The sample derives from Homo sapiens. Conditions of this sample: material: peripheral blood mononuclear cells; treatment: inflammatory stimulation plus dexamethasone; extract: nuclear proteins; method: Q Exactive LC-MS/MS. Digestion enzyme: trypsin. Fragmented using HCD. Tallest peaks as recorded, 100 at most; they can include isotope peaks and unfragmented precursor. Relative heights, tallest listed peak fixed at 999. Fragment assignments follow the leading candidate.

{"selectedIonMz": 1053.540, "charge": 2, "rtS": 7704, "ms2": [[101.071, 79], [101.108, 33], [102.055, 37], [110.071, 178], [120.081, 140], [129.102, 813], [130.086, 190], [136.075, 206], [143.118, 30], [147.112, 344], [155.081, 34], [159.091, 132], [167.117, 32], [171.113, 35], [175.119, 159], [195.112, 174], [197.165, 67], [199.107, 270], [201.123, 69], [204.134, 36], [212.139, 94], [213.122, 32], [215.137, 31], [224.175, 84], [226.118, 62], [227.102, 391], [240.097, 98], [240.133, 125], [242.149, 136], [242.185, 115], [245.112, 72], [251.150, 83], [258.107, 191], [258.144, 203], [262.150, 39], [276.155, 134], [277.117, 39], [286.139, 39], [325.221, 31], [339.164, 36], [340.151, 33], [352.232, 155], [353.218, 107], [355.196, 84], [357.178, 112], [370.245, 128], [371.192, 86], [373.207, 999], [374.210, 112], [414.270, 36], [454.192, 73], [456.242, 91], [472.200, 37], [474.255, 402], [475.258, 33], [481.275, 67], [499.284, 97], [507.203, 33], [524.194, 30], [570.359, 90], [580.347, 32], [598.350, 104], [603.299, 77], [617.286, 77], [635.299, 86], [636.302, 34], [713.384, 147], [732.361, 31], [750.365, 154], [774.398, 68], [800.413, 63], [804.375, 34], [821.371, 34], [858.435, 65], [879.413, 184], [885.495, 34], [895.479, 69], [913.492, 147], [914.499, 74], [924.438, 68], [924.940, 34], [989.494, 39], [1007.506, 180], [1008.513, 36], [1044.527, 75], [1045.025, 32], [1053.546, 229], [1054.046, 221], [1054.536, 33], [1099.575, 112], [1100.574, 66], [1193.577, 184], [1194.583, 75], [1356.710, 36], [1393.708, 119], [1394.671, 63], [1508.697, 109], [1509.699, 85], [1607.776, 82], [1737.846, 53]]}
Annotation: 147.112 = y(1), 276.155 = y(2), 373.207 = y(3), 474.255 = y(4), 603.299 = y(5), 750.365 = y(6), 879.413 = y(7), 1007.506 = y(8), 1193.577 = y(9), 1393.708 = y(11), 1508.697 = y(12), 1607.776 = y(13), 989.494 = y(16)++, 242.185 = b(2), 370.245 = b(3), 499.284 = b(4), 598.350 = b(5), 713.384 = b(6), 800.413 = b(7), 913.492 = b(8), 1099.575 = b(9), 1356.710 = b(11), 129.102 = y(1)-H2O, 130.086 = y(1)-NH3, 258.144 = y(2)-H2O, 355.196 = y(3)-H2O, 456.242 = y(4)-H2O, 732.361 = y(6)-H2O, 924.438 = y(15)-NH3++, 224.175 = b(2)-H2O, 352.232 = b(3)-H2O, 353.218 = b(3)-NH3, 481.275 = b(4)-H2O, 580.347 = b(5)-H2O, 895.479 = b(8)-H2O, 858.435 = b(14)-H2O++, 101.108 = a(1), 570.359 = a(5), 1044.527 = p-H2O++, 171.113 = internal TP-CO, 199.107 = internal TP, 201.123 = internal SL, 227.102 = internal PE, 240.097 = internal QE-H2O, 242.149 = internal LQ, 258.107 = internal QE, 277.117 = internal EF, 339.164 = internal QEV-H2O, 357.178 = internal QEV, 371.192 = internal LQE, 472.200 = internal QEVD, 101.071 = Q immonium, 102.055 = E immonium, 120.081 = F immonium, 159.091 = W immonium, 374.210 = y(3) isotope, 475.258 = y(4) isotope, 914.499 = b(8) isotope, 924.940 = y(15)-NH3++ isotope, 1008.513 = y(8) isotope, 1045.025 = p-H2O++ isotope, 1100.574 = b(9) isotope, 1194.583 = y(9) isotope, 1509.699 = y(12) isotope
ID: KLQEVDSLWKEFETPEK
Reliability: confident
Mods: none
Elemental formula: C96H148N22O31
Backbone bonds with an ion: 16 of 16
Species: Homo sapiens
Observed mass: 2105.065 Da